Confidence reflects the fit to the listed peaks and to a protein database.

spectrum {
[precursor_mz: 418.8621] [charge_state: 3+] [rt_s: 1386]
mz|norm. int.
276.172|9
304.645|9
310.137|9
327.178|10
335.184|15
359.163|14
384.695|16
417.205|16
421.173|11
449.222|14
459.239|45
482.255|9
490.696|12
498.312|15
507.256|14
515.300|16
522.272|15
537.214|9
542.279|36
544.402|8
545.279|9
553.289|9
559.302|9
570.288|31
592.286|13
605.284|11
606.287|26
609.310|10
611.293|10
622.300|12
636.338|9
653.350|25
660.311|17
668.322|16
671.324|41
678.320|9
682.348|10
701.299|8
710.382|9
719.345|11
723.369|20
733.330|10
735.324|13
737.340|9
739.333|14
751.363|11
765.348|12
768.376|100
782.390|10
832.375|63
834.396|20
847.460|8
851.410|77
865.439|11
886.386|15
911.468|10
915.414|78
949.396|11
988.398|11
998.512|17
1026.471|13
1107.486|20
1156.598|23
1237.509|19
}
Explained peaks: 459.239 -> y3, 606.287 -> y4, 735.324 -> y5, 832.375 -> y6, 1107.486 -> y8, 276.172 -> b2, 542.279 -> y4-CH4SO, 671.324 -> y5-CH4SO, 359.163 -> y5-H2O²⁺, 768.376 -> y6-CH4SO, 915.414 -> y7-CH4SO
First choice: FKM(+15.99)PEM(+15.99)HFR (very high, 99%)
PTMs: oxidation on M3 and oxidation on M6; Formula: C56H83N15O14S2; Precursor mass error: -3.2 ppm; Bond coverage: 6 of 8; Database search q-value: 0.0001; Source protein: Neuroblast differentiation-associated protein AHNAK (AHNAK, Q09666); Organism: Homo sapiens; Observed mass: 1253.564 Da

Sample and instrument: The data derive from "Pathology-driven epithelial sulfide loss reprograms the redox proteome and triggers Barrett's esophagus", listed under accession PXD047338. Organism: Homo sapiens. Recorded for this sample: material: esophageal biopsy. Enzyme used for proteolysis: trypsin. Mass spectrometer used: timsTOF Pro 2.